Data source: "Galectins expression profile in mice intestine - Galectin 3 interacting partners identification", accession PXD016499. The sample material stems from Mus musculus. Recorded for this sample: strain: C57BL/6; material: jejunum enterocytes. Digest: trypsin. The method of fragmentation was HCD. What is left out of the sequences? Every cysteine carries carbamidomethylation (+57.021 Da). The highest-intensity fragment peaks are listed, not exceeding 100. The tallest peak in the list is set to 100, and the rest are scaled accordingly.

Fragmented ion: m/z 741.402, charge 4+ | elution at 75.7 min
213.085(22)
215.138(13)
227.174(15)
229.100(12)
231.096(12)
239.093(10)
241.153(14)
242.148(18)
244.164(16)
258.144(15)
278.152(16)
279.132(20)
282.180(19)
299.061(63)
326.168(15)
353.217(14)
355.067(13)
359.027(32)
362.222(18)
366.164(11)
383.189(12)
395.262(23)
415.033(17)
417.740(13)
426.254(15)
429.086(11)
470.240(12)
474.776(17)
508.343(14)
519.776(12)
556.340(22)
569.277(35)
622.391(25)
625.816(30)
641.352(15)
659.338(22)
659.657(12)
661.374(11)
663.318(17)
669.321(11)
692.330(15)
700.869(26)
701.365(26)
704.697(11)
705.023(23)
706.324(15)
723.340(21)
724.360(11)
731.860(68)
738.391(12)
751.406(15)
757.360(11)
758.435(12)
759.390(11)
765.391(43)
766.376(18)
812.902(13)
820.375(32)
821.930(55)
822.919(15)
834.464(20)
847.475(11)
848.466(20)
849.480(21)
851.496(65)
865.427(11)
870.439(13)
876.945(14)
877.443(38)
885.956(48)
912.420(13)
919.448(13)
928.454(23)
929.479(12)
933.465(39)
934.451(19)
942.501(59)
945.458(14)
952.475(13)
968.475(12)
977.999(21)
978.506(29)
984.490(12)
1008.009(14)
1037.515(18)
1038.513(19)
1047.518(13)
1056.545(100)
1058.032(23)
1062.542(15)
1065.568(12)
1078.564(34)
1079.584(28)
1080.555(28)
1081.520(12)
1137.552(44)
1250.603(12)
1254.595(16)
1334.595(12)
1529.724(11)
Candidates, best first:
  IPALLNTQPMLQLEYTATDRHPQALK - 98%
Modifications: none; Chemical formula: C132H216N36O39S; Monoisotopic mass: 2961.5746 Da; Matched intensity: 32%; Backbone bonds with an ion: 13 of 25; Organism: Mus musculus
Ions assigned: 282.180 [b3] | 395.262 [b4] | 470.240 [int(QPML)] | 508.343 [b5] | 556.340 [y5] | 622.391 [b6] | 700.869 [y12++] | 701.365 [y12++ 13C] | 704.697 [y18+++] | 765.391 [y13++] | 821.930 [y14++] | 834.464 [b8-NH3] | 851.496 [b8] | 876.945 [y15-H2O++] | 877.443 [y15-NH3++] | 885.956 [y15++] | 942.501 [y16++] | 1008.009 [y17++] | 1056.545 [y18++] | 1065.568 [y9] | 1079.584 [b10]